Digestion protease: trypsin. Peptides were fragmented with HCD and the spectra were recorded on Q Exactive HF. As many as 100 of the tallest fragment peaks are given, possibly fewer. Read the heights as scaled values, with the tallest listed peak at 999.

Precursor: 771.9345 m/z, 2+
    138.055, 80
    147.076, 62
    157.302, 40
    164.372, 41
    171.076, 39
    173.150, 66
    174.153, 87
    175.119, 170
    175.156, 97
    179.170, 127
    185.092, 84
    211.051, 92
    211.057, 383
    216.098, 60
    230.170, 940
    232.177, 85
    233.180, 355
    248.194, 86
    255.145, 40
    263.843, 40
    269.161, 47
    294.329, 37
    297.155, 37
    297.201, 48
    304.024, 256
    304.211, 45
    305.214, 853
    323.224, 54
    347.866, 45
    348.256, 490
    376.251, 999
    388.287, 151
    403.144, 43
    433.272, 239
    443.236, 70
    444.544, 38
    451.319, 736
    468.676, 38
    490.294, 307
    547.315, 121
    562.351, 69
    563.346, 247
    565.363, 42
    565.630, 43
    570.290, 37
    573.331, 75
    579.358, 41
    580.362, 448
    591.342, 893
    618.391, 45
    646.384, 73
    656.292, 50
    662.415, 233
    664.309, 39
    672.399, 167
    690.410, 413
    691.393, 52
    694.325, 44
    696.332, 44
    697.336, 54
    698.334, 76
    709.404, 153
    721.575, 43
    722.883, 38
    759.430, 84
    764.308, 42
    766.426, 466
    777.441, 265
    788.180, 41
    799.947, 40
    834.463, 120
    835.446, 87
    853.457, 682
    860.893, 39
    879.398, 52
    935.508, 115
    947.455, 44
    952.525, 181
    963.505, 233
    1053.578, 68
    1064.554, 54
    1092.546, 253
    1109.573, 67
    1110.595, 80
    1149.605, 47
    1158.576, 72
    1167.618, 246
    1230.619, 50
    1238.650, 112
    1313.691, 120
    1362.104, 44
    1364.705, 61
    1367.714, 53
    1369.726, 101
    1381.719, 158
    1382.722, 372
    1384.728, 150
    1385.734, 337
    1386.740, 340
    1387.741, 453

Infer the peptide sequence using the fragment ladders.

The precursor at m/z 771.9345, charge 2+, has a neutral mass of 1541.854 Da.

Take water plus a proton (19.018) as the start and read the y series from the C-terminus:
y1 451.319: +432.301 = K(+304.21)
y2 580.362: +129.043 = E
y3 709.404: +129.042 = E
y4 766.426: +57.022 = G
y5 853.457: +87.031 = S
y6 952.525: +99.068 = V
y7 1053.578: +101.053 = T
y8 1110.595: +57.017 = G
y9 1167.618: +57.023 = G
From the final y ion to the full peptide (MH+): 375.24 = A with the terminal +304.21

The b series goes from the N-terminus, and its starting value is a proton (1.007):
b1 376.251: +375.244 = A with the terminal +304.21
b2 433.272: +57.021 = G
b3 490.294: +57.022 = G
b4 591.342: +101.048 = T
b5 690.410: +99.068 = V
b6 777.441: +87.031 = S
b7 834.463: +57.022 = G
b8 963.505: +129.042 = E
b9 1092.546: +129.041 = E
Last b -> MH+ - H2O (whole peptide): 432.31 = K(+304.21)

Match = [+304.2071]-AGGTVSGEEK[+304.2071], mass (calc.) = 1541.855 Da.

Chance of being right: 99%
Assignments:
| m/z | ion |
|---|---|
| 376.251 | b1 |
| 591.342 | b4 |
| 305.214 | intact tag |
| 451.319 | y1 |
| 853.457 | y5 |
| 348.256 | a1 |
| 766.426 | y4 |
| 580.362 | y2 |
| 690.410 | b5 |
| 490.294 | b3 |
| 777.441 | b6 |
| 1092.546 | b9 |
| 563.346 | a4 |
| 1167.618 | y9 |
| 433.272 | b2 |
| 662.415 | a5 |
| 963.505 | b8 |
| 952.525 | y6 |
| 672.399 | b5-H2O |
| 709.404 | y3 |
| 834.463 | b7 |
| 935.508 | a8 |
| 835.446 | y5-H2O |
| 759.430 | b6-H2O |
| 1110.595 | y8 |
| 573.331 | b4-H2O |
| 562.351 | y2-H2O |
| 1053.578 | y7 |
| 216.098 | GGT internal |
| 1064.554 | a9 |
| 691.393 | y3-H2O |
| 1149.605 | y9-H2O |
| 403.144 | SGEE internal |